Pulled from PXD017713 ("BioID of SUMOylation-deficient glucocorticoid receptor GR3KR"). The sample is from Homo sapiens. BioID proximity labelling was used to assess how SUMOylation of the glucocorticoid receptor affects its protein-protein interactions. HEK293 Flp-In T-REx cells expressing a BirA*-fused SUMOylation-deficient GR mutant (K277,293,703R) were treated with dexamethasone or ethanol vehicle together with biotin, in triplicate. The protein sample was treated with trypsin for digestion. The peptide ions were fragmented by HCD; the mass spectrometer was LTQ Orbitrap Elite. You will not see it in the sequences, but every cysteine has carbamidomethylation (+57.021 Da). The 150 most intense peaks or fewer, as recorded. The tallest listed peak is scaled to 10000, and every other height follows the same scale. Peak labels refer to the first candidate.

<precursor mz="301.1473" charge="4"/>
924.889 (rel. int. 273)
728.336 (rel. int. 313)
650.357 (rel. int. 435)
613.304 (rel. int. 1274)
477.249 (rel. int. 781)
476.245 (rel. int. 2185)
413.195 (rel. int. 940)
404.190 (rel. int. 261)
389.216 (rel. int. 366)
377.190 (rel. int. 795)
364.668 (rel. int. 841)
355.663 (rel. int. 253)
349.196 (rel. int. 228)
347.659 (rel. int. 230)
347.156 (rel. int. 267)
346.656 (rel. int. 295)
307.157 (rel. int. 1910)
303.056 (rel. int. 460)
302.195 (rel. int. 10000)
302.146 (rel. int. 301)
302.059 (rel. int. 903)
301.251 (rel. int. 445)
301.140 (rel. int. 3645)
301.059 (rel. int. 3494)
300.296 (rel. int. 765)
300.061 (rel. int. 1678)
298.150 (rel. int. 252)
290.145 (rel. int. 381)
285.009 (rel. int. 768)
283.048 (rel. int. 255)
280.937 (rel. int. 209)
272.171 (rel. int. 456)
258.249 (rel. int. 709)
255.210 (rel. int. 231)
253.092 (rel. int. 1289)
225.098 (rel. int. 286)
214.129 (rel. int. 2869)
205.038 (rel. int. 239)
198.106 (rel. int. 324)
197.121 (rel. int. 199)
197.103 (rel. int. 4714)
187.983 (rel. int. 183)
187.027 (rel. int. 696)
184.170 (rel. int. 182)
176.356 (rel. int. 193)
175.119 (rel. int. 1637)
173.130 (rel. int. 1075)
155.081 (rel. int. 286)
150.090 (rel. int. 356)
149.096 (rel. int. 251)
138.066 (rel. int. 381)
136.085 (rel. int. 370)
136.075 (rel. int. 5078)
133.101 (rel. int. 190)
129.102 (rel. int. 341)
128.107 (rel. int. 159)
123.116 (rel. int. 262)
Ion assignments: 175.119 -> y1 | 290.145 -> y2 | 389.216 -> y3 | 476.245 -> y4 | 613.304 -> y5 | 307.157 -> y5(2+) | 728.336 -> y6 | 364.668 -> y6(2+) | 413.195 -> y7(2+) | 214.129 -> b2 | 377.190 -> b3 | 298.150 -> y5-H2O(2+) | 355.663 -> y6-H2O(2+) | 404.190 -> y7-H2O(2+) | 197.103 -> b2-NH3 | 349.196 -> a3 | 225.098 -> internal-HS | 253.092 -> internal-DH | 136.075 -> imm Y | 198.106 -> b2-NH3 iso1 | 477.249 -> y4 iso1
Proposed sequence: GRYPDHSVDR
Assignment confidence: high, 99%
Modifications: none | Molecular formula: C50H76N18O17 | Monoisotopic mass: 1200.5636 Da | Mass error: -2.9 ppm | Matched intensity: 46% | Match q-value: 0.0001 | From protein: Scaffold attachment factor B1 (SAFB, Q15424) | Position in protein: 755-764 | Organism: Homo sapiens | Neutral mass: 1200.560 Da